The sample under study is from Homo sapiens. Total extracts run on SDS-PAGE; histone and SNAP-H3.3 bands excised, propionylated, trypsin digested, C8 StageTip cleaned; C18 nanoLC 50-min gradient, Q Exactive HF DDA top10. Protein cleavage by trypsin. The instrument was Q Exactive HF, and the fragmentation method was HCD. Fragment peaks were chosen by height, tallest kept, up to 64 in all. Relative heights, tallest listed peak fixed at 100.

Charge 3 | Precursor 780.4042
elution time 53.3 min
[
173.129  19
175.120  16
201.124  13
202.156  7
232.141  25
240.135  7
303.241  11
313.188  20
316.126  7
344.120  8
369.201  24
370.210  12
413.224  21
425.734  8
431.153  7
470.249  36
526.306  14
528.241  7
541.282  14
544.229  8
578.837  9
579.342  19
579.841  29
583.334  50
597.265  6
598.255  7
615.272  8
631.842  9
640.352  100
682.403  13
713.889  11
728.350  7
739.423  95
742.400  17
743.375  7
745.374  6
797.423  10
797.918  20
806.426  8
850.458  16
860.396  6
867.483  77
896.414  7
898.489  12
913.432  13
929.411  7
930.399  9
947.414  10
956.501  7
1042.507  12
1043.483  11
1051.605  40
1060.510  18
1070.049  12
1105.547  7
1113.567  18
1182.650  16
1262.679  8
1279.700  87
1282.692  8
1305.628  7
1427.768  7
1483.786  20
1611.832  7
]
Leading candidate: ISGGNDK(prop)QGFPMK(prop)QGVLTHGR [0.90]
PTMs: propionylation on K7 and propionylation on K13 | Elemental formula: C101H163N31O31S | Calculated mass: 2338.1852 Da | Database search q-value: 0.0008 | Protein match: Small ribosomal subunit protein eS6 (RPS6, P62753) | Position in protein: 52-72 | Protein's organism: Homo sapiens
Fragment matches: [(173.129, "a2+"), (175.120, "y1+"), (201.124, "b2+"), (232.141, "y2+"), (240.135, "b3-H2O+"), (313.188, "internal-K(prop)Q"), (316.126, "internal-SGGN"), (344.120, "internal-GGND"), (369.201, "y3+"), (370.210, "internal-K(prop)QG"), (413.224, "internal-PMK(prop)"), (425.734, "y8-NH3++"), (470.249, "y4+"), (526.306, "y9++"), (541.282, "internal-PMK(prop)Q"), (583.334, "y5+"), (631.842, "y11-NH3++"), (640.352, "y11++"), (682.403, "y6+"), (713.889, "y12++"), (739.423, "y7+"), (742.400, "y13++"), (797.423, "y14-H2O++"), (797.918, "y14-NH3++"), (806.426, "y14++"), (850.458, "y8-NH3+"), (867.483, "y8+"), (896.414, "b9-NH3+"), (898.489, "y15++"), (913.432, "b9+"), (1042.507, "b10-H2O+"), (1043.483, "b10-NH3+"), (1051.605, "y9+"), (1060.510, "b10+"), (1070.049, "y19++"), (1113.567, "y20++"), (1182.650, "y10+"), (1262.679, "y11-NH3+"), (1279.700, "y11+"), (1483.786, "y13+")]